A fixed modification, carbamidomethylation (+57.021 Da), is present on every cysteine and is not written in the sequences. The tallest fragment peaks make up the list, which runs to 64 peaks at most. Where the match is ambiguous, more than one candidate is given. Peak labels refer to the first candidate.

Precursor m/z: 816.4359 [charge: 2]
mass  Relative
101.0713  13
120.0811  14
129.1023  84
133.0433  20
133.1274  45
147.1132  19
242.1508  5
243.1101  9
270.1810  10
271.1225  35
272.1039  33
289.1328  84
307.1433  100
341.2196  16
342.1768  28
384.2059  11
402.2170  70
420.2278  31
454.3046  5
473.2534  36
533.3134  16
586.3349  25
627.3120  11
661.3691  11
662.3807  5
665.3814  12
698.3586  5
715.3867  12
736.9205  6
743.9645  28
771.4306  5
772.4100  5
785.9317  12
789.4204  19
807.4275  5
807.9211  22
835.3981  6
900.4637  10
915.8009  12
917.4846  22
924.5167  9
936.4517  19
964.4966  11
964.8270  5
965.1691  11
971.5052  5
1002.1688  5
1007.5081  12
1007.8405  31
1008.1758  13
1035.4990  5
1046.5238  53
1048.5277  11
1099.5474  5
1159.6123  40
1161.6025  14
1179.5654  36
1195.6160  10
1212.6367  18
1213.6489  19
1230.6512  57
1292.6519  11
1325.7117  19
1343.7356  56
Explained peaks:
  307.1433 y2
  289.1328 b2
  129.1023 y1-18
  402.2170 b3
  1230.6512 y10
  1343.7356 y11
  1046.5238 y8
  1159.6123 y9
  473.2534 b4
  271.1225 b2-18
  272.1039 b2-17
  420.2278 y3
  586.3349 b5
  807.9211 p-17^2
  917.4846 y7
  133.0433 a1
  789.4204 y6
  1213.6489 b10+i
  147.1132 y1
  1325.7117 b11
  1212.6367 b10
  533.3134 y4
  101.0713 Imm-Q
  715.3867 b6
  384.2059 b3-18
  661.3691 y5
  1195.6160 b10-17
  900.4637 y7-17
  772.4100 y6-17
  698.3586 b6-17
  971.5052 b8
  242.1508 int QL
  1099.5474 b9
  807.4275 p-18^2
Candidate: CKLALEQQQLICK [99%]
Molecular formula: C69H122N20O21S2; Calculated monoisotopic mass: 1630.8535 Da; Mass error: +2.3 ppm; Backbone bonds with an ion: 11 of 12; Protein match: Calcium homeostasis endoplasmic reticulum protein (CHERP, Q8IWX8)

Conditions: The biological source of the sample is Homo sapiens. Experimental condition: extract: whole proteome; method: triplex SILAC (light/medium/heavy), basic reversed-phase fractionation, Q Exactive; silac mix: light lenalidomide 1 uM, medium lenalidomide 10 uM, heavy DMSO; fraction: 04. The protein sample was treated with trypsin for digestion. Precursors were fragmented using HCD.